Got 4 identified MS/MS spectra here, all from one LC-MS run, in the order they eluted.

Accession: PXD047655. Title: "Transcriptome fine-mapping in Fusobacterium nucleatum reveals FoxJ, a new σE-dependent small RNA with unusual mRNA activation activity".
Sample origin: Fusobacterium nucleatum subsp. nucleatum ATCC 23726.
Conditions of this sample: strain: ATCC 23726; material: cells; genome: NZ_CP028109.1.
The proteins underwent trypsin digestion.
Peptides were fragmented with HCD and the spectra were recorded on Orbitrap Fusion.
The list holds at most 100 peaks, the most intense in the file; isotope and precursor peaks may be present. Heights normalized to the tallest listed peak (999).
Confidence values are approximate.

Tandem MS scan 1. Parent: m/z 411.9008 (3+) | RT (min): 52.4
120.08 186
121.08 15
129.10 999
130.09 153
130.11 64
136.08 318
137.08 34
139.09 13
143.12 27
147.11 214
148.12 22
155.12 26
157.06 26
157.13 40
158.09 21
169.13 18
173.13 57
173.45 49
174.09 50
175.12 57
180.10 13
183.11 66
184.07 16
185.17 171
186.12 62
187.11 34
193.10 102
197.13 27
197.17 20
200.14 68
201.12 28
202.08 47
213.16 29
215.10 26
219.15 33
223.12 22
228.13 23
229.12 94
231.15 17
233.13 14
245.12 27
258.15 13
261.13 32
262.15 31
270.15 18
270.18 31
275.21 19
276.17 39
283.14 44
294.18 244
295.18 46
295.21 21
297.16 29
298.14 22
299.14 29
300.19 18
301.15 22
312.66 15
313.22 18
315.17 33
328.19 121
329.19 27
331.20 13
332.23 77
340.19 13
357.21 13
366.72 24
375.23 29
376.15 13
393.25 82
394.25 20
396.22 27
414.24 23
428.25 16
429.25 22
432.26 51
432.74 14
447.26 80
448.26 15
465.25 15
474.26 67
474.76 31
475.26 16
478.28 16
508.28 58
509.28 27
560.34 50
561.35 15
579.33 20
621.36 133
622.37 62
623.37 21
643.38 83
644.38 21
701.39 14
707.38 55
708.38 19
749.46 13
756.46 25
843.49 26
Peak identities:
147.11  y1 +K
275.21  y2 +K
332.23  y3 +G
447.26  y4 +D
560.34  y5 +L
707.38  y6 +M(+15.99)
213.16  b2 +VI
414.24  b4 +NS
129.10  y1-H2O
130.09  y1-NH3
429.25  y4-H2O
643.38  y6-CH4SO
756.46  y7-CH4SO
843.49  y8-CH4SO
396.22  b4-H2O
185.17  a2
130.11  y1-H2O 13C
148.12  y1 13C
448.26  y4 13C
561.35  y5 13C
644.38  y6-CH4SO 13C
708.38  y6 13C
Rank 1: VINSIM(+15.99)LDGKK
Est. probability: 99%
Bonds covered: 8 of 10; Measured neutral mass: 1232.681 Da

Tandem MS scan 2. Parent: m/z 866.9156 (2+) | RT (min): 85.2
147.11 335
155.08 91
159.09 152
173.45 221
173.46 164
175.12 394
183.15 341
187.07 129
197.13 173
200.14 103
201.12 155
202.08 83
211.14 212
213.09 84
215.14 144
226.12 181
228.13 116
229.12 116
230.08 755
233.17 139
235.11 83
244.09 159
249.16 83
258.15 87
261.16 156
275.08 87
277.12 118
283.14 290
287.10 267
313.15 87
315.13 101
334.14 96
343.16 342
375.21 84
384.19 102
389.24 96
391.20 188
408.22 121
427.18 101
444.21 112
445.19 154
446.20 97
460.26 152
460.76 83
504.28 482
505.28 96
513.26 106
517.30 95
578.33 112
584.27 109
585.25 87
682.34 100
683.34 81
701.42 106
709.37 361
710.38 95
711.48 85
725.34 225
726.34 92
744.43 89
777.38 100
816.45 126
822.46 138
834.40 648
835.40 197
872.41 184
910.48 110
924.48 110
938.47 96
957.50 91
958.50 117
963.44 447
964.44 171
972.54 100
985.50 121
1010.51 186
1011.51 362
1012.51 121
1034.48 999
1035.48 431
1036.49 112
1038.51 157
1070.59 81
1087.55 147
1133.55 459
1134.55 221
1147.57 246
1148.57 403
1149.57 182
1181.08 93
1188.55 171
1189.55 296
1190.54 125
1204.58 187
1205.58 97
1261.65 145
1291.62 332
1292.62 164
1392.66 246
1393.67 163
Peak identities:
175.12  y1 +R
682.34  y5
1010.51  y8 +SQI
1147.57  y9 +H
230.08  b2 +ND
287.10  b3 +G
1034.48  b9-NH3
202.08  a2
159.09  immonium W
683.34  y5 13C
1035.48  b9-NH3 13C
1036.49  b9-NH3 13C2
Rank 1: NDGWIHSQIGWTYR
Est. probability: 99%
Bonds covered: 6 of 13; Measured neutral mass: 1731.817 Da

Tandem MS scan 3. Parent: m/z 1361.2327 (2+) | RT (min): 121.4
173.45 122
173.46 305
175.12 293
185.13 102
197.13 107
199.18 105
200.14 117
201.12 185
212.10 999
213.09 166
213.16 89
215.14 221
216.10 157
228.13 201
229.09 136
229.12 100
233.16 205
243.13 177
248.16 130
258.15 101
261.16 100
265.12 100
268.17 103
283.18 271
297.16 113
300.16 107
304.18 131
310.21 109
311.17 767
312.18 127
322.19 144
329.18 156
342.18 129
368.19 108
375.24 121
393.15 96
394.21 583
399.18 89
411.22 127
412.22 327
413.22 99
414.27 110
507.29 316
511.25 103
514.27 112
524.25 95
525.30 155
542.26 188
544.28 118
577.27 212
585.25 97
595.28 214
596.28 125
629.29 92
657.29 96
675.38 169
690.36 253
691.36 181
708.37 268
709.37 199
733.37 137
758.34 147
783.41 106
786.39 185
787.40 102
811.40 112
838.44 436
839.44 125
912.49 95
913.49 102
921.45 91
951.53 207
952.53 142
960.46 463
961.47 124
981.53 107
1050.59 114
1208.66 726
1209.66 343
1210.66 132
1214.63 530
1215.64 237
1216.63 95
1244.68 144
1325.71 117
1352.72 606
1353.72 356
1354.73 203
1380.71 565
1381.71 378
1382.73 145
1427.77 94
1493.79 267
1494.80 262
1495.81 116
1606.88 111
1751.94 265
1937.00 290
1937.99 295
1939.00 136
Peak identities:
175.12  y1 +R
375.24  y3 +SI
675.38  y6 +SNV
838.44  y7 +Y
951.53  y8 +I
1050.59  y9 +V
1208.66  y11 +GT
1380.71  y13 +GD
1493.79  y14 +I
1606.88  y15 +I
1937.00  y19
261.16  b2 +IF
233.16  a2
1352.72  p-NH3^2+
258.15  internal GSI
300.16  internal IGE
311.17  internal PNV
412.22  internal PNVT
525.30  internal PNVTI
312.18  internal PNV 13C
413.22  internal PNVT 13C
839.44  y7 13C
952.53  y8 13C
1209.66  y11 13C
1210.66  y11 13C2
1381.71  y13 13C
1494.80  y14 13C
1495.81  y14 13C2
1937.99  y19 13C
1939.00  y19 13C2
Rank 1: IFPNVTIGEGSIIGDGTVIYSNVSIR
Est. probability: 99%
Bonds covered: 12 of 25; Measured neutral mass: 2720.451 Da

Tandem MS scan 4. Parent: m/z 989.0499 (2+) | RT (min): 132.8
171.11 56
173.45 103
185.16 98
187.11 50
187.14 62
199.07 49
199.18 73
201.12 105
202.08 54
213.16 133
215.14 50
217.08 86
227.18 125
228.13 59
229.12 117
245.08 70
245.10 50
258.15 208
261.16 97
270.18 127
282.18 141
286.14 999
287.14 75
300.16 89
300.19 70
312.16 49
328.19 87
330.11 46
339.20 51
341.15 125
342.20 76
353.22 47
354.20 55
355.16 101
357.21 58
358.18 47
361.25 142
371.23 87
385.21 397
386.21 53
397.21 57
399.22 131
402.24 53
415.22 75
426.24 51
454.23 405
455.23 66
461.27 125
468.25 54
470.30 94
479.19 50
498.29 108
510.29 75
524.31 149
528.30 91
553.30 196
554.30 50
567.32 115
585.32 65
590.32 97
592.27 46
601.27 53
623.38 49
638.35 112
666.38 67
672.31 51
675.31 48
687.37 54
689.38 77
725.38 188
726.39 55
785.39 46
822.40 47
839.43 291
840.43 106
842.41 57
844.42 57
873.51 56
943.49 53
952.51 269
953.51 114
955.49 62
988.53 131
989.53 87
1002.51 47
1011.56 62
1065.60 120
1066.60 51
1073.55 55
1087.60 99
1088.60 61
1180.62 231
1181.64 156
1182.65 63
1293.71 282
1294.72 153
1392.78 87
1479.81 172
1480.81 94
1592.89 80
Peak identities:
361.25  y3 +TIK
524.31  y4 +Y
638.35  y5 +N
725.38  y6 +S
839.43  y7 +N
952.51  y8 +L
1065.60  y9 +I
1180.62  y10 +D
1293.71  y11 +L
1392.78  y12 +V
1479.81  y13 +S
1592.89  y14 +L
286.14  b3 +DGI
385.21  b4 +V
498.29  b5 +L
585.32  b6 +S
822.40  y7-NH3
567.32  b6-H2O
666.38  b7-H2O
258.15  a3
357.21  a4
470.30  a5
171.11  internal GI
185.16  internal IV-CO
187.11  internal SV
187.14  internal TI-CO
199.18  internal IL-CO
201.12  internal LS
202.08  internal NS
213.16  internal IV
215.14  internal TI
227.18  internal IL
228.13  internal LN
229.12  internal LD
282.18  internal VLS-H2O
300.19  internal VLS
328.19  internal VLD
342.20  internal LDI
415.22  internal SVLD
479.19  internal NSNY
287.14  b3 13C
386.21  b4 13C
726.39  y6 13C
840.43  y7 13C
953.51  y8 13C
1066.60  y9 13C
1294.72  y11 13C
1480.81  y13 13C
Rank 1: DGIVLSVLDILNSNYTIK
Est. probability: 99%
Bonds covered: 13 of 17; Measured neutral mass: 1976.085 Da
Probably co-isolated: VGLTSSANNVNLDEMDTLVDALVESLNK (3+), giving y2 261.16, b3 270.18, b4 371.23, y4 461.27, y5 590.32, y6 689.38, b9 844.42, y8 873.51, b10 943.49, y9 988.53, y10 1087.60